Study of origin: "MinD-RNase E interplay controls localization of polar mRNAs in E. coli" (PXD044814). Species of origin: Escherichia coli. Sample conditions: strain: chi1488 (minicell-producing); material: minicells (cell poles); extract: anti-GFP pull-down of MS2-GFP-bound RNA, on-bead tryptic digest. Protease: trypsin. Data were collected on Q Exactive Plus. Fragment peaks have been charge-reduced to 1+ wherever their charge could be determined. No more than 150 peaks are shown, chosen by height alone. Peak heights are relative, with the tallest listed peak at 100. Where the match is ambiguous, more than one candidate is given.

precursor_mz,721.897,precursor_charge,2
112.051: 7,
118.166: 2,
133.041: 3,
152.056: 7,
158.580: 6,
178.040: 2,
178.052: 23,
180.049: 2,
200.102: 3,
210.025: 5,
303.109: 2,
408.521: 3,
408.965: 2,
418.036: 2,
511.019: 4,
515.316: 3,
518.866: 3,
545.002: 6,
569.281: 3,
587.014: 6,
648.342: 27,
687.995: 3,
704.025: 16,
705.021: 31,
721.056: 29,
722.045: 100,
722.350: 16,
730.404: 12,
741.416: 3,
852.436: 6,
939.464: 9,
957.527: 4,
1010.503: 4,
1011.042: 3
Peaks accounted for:
515.316,y5+
730.404,y7+
957.527,y9+
Best hit: AAETLNLSQPALSK (uncertain)